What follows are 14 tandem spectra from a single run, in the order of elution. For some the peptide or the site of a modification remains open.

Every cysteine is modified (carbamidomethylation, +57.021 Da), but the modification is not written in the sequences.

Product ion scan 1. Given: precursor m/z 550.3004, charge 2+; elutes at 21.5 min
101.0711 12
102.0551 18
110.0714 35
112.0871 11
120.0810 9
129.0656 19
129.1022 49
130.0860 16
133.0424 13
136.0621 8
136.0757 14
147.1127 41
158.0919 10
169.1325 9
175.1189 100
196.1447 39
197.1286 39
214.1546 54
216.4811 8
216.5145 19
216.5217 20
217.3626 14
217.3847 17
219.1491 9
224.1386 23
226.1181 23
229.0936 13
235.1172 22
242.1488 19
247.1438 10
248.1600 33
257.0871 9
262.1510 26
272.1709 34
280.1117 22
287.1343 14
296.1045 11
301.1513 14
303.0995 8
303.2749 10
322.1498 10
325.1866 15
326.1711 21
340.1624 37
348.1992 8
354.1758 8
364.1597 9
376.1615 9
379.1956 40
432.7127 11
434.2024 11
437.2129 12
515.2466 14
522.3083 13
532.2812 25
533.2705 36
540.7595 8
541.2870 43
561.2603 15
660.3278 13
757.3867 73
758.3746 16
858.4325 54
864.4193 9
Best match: unidentified

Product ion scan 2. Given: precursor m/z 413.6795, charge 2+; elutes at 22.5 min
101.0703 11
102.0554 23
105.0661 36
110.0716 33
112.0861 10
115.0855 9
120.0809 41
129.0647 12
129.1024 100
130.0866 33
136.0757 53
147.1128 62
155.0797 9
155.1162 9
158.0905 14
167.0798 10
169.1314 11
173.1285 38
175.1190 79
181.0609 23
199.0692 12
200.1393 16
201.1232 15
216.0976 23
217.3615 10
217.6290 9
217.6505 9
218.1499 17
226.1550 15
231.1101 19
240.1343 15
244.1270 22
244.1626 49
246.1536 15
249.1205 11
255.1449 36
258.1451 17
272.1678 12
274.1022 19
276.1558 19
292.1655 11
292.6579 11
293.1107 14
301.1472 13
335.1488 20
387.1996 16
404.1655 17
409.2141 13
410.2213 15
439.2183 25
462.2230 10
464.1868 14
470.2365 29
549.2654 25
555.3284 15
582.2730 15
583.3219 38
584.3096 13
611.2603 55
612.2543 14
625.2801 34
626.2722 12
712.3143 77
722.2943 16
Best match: no peptide assigned

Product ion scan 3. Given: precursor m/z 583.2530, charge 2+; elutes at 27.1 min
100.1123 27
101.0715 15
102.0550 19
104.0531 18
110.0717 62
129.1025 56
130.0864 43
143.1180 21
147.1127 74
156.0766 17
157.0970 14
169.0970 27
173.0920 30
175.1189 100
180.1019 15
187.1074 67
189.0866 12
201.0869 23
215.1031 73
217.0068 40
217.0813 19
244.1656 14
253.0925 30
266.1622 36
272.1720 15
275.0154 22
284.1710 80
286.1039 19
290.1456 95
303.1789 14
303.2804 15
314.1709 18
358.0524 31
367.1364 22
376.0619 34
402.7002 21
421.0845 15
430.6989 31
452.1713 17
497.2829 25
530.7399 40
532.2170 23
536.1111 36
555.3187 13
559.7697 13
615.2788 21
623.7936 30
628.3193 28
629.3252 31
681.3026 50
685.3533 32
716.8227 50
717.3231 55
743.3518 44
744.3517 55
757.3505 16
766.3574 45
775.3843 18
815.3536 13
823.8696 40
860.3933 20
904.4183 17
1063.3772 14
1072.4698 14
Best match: unidentified

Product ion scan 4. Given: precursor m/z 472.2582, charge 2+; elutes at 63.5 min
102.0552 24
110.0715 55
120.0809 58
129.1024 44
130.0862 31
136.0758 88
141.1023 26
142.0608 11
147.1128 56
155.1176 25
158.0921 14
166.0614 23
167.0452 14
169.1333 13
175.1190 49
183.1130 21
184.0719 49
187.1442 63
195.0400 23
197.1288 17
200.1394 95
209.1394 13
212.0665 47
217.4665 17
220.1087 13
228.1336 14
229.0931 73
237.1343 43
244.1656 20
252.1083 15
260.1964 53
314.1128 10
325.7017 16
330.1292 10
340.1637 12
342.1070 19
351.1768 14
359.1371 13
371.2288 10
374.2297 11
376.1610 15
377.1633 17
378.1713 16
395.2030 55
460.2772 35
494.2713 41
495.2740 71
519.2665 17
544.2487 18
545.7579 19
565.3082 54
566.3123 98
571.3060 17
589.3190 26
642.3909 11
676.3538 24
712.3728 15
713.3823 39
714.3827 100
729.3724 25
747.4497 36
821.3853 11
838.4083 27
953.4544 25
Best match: no peptide assigned
Several fragments fit a peptide of similar m/z: NNFAVGYR (2+), giving y1 175.1190, b2 229.0931, b3 376.1610, y3 395.2030, y4 494.2713, y5 565.3082, y6 712.3728

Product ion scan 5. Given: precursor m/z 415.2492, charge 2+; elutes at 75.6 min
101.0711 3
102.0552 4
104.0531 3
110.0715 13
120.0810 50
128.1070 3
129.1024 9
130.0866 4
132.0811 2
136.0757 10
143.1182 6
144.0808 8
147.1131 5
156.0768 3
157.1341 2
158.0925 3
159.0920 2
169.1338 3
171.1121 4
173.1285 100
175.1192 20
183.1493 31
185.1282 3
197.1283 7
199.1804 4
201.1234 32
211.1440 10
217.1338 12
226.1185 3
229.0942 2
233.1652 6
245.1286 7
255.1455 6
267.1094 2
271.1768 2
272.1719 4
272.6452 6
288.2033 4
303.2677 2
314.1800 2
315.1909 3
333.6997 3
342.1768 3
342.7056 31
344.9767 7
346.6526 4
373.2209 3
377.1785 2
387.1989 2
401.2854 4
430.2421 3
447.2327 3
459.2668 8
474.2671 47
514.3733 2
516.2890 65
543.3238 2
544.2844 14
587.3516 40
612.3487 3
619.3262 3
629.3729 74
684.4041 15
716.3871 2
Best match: SLLGGNIR
Match probability: 80%
Peaks accounted for:
ion	m/z
int. LG-CO	143.1182
y1-NH3	158.0925
int. LG	171.1121
a2	173.1285
y1	175.1192
b2	201.1234
int. GGN	229.0942
y2-NH3	271.1768
y2	288.2033
y6++	315.1909
int. LGGN	342.1768
y4	459.2668
y5	516.2890
y6-NH3	612.3487
y6	629.3729

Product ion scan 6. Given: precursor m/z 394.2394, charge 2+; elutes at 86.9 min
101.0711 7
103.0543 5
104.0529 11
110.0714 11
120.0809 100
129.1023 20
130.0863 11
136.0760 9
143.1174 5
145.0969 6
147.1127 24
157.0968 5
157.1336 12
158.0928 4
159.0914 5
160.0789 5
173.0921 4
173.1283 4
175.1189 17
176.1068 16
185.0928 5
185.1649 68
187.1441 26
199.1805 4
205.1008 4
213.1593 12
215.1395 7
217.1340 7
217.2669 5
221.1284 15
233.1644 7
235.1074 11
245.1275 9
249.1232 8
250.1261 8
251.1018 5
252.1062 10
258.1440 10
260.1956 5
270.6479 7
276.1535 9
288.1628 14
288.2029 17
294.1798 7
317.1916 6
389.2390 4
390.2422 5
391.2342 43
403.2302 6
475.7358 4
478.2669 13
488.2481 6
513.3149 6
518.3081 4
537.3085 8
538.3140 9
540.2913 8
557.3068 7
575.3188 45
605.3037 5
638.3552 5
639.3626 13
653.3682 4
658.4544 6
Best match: VIPSPFK
Match probability: 85%
Peaks accounted for:
ion	m/z
imm. F	120.0809
y1-H2O	129.1023
y1-NH3	130.0863
y1	147.1127
int. PS-CO	157.0968
int. PS	185.0928
a2	185.1649
b2	213.1593
int. PF-CO	217.1340
int. PF	245.1275
y5++	288.1628
y2	294.1798
y3	391.2342
y4	478.2669
y5-H2O	557.3068
y5	575.3188

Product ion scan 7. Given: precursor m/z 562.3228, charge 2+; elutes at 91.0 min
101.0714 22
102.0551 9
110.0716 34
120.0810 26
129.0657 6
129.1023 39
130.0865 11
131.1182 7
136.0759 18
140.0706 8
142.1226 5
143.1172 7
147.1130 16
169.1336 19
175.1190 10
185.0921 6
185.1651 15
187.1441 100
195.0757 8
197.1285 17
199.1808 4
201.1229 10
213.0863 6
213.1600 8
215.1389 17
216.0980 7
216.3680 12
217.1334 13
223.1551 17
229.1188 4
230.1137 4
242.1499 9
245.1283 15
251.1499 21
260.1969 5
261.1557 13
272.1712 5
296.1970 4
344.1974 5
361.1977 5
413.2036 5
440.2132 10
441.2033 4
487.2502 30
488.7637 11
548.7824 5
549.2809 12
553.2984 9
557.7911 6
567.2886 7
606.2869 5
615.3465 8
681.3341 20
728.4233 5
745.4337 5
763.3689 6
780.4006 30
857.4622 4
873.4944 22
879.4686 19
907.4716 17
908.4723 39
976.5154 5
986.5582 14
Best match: HLQNLFVPR
Match probability: 55%
Peaks accounted for:
ion	m/z
imm. Q	101.0714
imm. H	110.0716
imm. F	120.0810
y1	175.1190
a2	223.1551
b2	251.1499
y2	272.1712
b3-H2O	361.1977
y6	745.4337
y7	873.4944

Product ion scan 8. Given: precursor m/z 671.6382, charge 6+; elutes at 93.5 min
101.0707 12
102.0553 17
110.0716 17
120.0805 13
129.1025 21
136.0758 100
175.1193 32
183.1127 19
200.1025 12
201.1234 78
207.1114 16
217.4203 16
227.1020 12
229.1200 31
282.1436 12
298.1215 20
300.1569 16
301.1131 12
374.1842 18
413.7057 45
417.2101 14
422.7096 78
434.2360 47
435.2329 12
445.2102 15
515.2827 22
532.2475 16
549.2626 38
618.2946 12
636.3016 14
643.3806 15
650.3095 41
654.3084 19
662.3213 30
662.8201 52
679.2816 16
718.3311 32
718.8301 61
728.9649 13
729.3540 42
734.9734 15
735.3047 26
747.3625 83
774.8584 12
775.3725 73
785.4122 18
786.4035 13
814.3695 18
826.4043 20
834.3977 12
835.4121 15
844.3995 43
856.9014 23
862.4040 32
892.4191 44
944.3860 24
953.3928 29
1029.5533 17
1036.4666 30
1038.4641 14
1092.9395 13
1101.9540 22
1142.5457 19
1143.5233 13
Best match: EEMGHLMQAEDTSHHTAPMSVPEPHAATASPPTDGTTR
Match probability: 60%
Peaks accounted for:
ion	m/z
imm. Q	101.0707
a1	102.0553
imm. H	110.0716
y1	175.1193
int. SPP	282.1436
y7++	374.1842
y8-H2O++	413.7057
y4-NH3	417.2101
y8++	422.7096
y4	434.2360
int. PEPHA	532.2475
y5	549.2626
y6	650.3095
b6-H2O	679.2816
y7-H2O	729.3540
y7	747.3625
y8-H2O	826.4043
b17-H2O++	944.3860
b17++	953.3928
b20-H2O++	1101.9540

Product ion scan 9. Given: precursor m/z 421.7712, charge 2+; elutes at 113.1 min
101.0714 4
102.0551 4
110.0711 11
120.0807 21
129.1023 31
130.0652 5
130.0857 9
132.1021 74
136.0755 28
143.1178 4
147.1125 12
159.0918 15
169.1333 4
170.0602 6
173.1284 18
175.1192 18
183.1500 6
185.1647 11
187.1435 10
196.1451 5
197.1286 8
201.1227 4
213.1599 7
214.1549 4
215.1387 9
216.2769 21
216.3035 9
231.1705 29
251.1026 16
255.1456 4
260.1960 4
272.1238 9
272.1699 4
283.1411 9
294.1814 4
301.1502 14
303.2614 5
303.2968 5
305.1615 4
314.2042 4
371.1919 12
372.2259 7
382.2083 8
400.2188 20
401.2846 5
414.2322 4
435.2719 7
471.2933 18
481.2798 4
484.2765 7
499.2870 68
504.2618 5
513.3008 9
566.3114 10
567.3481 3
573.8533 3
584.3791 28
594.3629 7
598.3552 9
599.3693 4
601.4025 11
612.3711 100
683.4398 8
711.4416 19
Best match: LQELVLK
Match probability: 70%
Peaks accounted for:
ion	m/z
imm. Q	101.0714
imm. E	102.0551
y1-H2O	129.1023
y1-NH3	130.0857
y1	147.1125
a2	214.1549
y2	260.1960
b3	371.1919
b4	484.2765
b5-NH3	566.3114
y6-H2O	711.4416

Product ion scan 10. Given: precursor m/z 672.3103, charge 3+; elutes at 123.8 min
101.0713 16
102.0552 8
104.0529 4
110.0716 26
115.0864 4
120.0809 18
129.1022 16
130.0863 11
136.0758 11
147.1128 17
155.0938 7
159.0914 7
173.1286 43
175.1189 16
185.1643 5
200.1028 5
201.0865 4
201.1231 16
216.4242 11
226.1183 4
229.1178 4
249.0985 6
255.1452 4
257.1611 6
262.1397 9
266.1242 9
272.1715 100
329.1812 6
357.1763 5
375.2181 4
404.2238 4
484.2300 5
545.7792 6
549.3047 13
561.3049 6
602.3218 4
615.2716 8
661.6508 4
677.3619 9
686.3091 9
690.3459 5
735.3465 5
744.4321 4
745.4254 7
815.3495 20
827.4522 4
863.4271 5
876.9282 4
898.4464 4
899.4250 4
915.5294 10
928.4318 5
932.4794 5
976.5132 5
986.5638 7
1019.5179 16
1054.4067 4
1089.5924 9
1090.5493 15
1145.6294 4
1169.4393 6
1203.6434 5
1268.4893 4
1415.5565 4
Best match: TDSFYHSSGGLELYGEPR
Match probability: 65%
Peaks accounted for:
ion	m/z
imm. E	102.0552
imm. H	110.0716
imm. F	120.0809
imm. Y	136.0758
y1	175.1189
y2-NH3	255.1452
y2	272.1715
int. GGLE	357.1763
y10++	545.7792
y7	863.4271
y8	976.5132
y10	1090.5493

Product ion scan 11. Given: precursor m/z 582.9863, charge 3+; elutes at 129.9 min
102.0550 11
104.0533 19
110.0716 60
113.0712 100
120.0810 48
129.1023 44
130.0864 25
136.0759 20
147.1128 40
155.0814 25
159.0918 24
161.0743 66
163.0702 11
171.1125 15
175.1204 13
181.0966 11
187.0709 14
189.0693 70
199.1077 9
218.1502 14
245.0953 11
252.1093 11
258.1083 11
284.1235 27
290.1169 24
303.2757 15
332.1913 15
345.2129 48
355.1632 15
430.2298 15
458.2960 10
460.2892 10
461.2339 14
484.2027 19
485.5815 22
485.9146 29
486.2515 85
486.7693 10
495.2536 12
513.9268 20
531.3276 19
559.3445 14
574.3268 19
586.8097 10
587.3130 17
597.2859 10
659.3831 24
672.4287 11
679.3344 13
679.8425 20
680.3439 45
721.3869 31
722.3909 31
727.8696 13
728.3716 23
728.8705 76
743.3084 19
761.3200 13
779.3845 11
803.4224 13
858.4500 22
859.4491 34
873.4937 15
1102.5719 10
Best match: [+42.0106]-AAHRPVEWVQAVVSR
Match probability: 65%
Peaks accounted for:
ion	m/z
imm. E	102.0550
imm. H	110.0716
imm. W	159.0918
y1	175.1204
y4	460.2892
b4-NH3	461.2339
b8-H2O++	486.2515
b8++	495.2536
y5	531.3276
y6	659.3831
b7	803.4224
Further peaks fit a co-eluting peptide: NHSTSFSLSNLTLPTK (3+), giving y1 147.1128, b2 252.1093, y3 345.2129, y4 458.2960, y5 559.3445, y6 672.4287, b7 761.3200

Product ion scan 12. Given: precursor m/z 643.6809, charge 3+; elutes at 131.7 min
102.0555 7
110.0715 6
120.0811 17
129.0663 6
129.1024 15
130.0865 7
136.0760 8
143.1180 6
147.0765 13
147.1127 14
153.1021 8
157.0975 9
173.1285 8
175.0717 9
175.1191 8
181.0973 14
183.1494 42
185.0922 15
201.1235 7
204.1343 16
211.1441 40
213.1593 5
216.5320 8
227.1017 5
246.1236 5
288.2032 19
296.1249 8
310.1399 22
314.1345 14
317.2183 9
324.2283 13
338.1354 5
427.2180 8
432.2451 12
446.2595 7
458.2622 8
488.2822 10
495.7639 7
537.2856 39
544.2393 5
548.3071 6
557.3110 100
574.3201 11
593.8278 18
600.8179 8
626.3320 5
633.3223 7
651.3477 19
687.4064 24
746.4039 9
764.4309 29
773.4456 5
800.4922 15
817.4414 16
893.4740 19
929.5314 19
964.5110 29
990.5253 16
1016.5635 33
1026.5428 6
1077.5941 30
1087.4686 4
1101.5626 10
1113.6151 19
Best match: no peptide assigned

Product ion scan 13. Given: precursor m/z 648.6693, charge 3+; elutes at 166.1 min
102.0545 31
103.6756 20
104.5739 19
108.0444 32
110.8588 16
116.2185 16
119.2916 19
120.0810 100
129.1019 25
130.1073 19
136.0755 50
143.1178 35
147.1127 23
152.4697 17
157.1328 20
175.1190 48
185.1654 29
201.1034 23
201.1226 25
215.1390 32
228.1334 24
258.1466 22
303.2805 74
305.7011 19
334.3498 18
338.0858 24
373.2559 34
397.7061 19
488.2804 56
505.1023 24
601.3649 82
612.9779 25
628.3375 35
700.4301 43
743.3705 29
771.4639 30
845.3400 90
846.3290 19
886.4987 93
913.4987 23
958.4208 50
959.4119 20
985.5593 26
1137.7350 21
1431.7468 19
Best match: no confident match

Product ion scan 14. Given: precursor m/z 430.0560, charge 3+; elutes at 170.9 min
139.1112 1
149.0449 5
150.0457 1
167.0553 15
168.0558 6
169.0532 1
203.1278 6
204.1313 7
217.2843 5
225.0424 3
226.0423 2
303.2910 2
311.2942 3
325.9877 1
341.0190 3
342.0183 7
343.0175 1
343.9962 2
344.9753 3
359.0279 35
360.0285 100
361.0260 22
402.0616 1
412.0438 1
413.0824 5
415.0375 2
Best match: unidentified

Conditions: Species: Homo sapiens. Conditions of this sample: material: brain tissue; clinical group: idiopathic Parkinson's disease. Cleavage enzyme: trypsin. These are HCD spectra acquired on Q Exactive HF.